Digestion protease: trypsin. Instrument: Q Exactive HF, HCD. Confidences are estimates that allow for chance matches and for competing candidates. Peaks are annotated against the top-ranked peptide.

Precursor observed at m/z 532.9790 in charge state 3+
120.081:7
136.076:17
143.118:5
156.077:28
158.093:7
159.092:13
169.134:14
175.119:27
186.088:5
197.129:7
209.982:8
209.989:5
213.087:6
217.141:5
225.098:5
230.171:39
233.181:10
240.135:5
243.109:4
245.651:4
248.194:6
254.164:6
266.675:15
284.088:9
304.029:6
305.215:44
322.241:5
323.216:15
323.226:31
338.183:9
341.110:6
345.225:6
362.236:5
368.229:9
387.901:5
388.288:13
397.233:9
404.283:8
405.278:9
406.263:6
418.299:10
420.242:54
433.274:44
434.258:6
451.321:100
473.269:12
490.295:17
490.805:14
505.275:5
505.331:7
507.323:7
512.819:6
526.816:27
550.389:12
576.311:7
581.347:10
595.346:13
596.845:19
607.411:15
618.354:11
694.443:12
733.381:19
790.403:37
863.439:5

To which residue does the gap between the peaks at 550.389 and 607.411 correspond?
Gap of 57.022 observed, consistent with residue mass 57.021 for glycine (G).

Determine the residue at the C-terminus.
K = lysine.

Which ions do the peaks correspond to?
m/z 451.32: y1+
m/z 550.39: y2+
m/z 607.41: y3+
m/z 694.44: y4+
m/z 433.27: b1+
m/z 490.30: b2+
m/z 618.35: b3+
m/z 733.38: b4+
m/z 790.40: b5+
m/z 473.27: b2-NH3+
m/z 405.28: a1+
m/z 305.22: whole tag

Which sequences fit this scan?
[+304.2071]-QGQDGLSGVK[+304.2071] 99%

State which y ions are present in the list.
y1, y2, y3 and y4.

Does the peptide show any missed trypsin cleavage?
No missed sites.

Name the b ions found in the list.
b1, b2, b3, b4 and b5.

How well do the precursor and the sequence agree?
The deviation from the calculated m/z of 532.9782 is +1.5 ppm.